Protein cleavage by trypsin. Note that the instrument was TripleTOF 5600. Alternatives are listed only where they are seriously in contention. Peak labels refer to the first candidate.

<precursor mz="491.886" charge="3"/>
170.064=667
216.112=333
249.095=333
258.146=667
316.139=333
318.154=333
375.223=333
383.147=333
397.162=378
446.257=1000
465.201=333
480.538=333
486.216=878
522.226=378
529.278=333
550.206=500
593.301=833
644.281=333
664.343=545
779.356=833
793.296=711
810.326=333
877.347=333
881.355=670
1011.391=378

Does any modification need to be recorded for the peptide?
Modified: yes (oxidation on M8).

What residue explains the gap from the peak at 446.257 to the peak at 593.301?
They sit 147.044 apart, and that matches methionine (M) with oxidation (residue mass 147.035).

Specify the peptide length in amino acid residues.
12 residues.

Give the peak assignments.
375.223 → y(3)
446.257 → y(4)
593.301 → y(5)
664.343 → y(6)
779.356 → y(7)
644.281 → y(11)^2
810.326 → b(6)
881.355 → b(7)
258.146 → y(2)-18
550.206 → b(4)-17
793.296 → b(6)-17
486.216 → prec-17^3

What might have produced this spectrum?
WEHNQDAM[Oxidation]AVEK
ID confidence: confident, 99%

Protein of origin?
Transaldolase A (talA, P0A869), residues 282 to 293.

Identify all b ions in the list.
b6 and b7.

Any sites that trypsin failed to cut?
No site was missed.

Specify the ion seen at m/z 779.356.
That peak, m/z 779.356, is y(7): the last 7 residues (DAMAVEK), charge 1+.